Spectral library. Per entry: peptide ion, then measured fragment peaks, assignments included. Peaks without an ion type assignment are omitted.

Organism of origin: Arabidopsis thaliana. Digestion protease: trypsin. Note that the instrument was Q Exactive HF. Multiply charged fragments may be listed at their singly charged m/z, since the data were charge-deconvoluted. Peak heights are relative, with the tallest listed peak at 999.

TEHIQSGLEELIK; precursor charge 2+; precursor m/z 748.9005
(110.0714, 289) [imm H]; (129.1023, 246) [y1-H2O]; (130.0862, 134) [y1-NH3]; (147.1127, 296) [y1]; (251.1506, 117) [int(HI)];
(260.1969, 149) [y2]; (368.1559, 692) [b3]; (481.2411, 219) [b4]; (609.3022, 175) [b5]; (888.5057, 241) [y8];
(995.4820, 104) [b9]; (999.5325, 196) [y9-NH3]; (1016.5619, 401) [y9]; (1129.6449, 212) [y10]; (1237.6012, 203) [b11];
(1266.7050, 999) [y11]
Match confidence: almost certain

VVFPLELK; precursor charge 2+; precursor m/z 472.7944
(70.0658, 233) [imm P]; (72.0814, 709) [imm V]; (84.0813, 150) [imm K-NH3]; (86.0969, 625) [imm L/I]; (120.0810, 468) [imm F];
(129.1023, 207) [y1-H2O]; (130.0864, 98) [y1-NH3]; (147.1127, 215) [y1]; (171.1491, 999) [a2]; (183.1493, 46) [int(PL-CO)];
(199.1441, 550) [b2]; (211.1444, 54) [int(PL)]; (217.1337, 58) [int(FP-CO)]; (245.1271, 58) [int(FP)]; (260.1962, 146) [y2];
(340.1855, 123) [int(PLE)]; (371.2283, 45) [y3-H2O]; (389.2384, 48) [y3]; (453.2733, 67) [int(PLEL)]; (487.2551, 131) [int(FPLE)];
(502.3261, 60) [y4]; (599.3758, 558) [y5]; (746.4443, 739) [y6]; (845.5095, 50) [y7]
Match confidence: almost certain